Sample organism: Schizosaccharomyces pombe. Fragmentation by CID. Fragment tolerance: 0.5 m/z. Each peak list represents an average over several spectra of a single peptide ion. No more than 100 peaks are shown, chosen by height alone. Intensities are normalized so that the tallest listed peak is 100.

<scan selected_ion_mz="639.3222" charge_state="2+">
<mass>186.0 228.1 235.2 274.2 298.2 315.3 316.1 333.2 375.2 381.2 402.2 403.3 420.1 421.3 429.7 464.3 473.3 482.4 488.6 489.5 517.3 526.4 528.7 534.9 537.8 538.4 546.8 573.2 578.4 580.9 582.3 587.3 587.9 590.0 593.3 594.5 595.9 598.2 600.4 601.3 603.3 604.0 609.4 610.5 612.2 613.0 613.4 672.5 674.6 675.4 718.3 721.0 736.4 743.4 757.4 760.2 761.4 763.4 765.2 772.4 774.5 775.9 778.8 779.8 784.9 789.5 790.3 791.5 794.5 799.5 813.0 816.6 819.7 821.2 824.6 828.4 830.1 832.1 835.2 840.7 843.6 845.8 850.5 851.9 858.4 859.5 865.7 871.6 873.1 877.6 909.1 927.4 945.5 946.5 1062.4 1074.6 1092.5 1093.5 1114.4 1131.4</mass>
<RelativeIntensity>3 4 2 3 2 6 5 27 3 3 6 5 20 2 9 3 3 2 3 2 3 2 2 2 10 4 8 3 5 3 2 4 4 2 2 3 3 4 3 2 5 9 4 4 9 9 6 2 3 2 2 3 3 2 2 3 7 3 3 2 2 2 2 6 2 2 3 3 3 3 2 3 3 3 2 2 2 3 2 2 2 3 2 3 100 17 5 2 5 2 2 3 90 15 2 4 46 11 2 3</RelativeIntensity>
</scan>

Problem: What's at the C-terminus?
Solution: Lysine (K)

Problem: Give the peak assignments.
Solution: 603.3 -> y(5) | 761.4 -> y(7) +SA | 858.4 -> y(8) +P | 429.7 -> y(8)++ | 945.5 -> y(9) +S | 1092.5 -> y(10) +F | 186.0 -> b(2) +NA | 333.2 -> b(3) +F | 420.1 -> b(4) +S | 790.3 -> b(8) | 1131.4 -> b(11) +DLL | 743.4 -> y(7)-H2O | 927.4 -> y(9)-H2O | 1074.6 -> y(10)-H2O | 537.8 -> y(10)-H2O++ | 402.2 -> b(4)-H2O | 587.3 -> b(6)-NH3 | 421.3 -> b(4) isotope | 859.5 -> y(8) isotope | 946.5 -> y(9) isotope | 1093.5 -> y(10) isotope

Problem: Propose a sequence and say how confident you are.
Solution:
1. NAFSPSADDLLK, 99%

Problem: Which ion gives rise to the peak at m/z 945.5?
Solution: The identity of the m/z 945.5 peak is y(9): the last 9 residues (SPSADDLLK), charge 1+.

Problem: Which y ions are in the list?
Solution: y5, y7, y8, y9 and y10.

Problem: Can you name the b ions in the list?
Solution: b2, b3, b4, b8 and b11.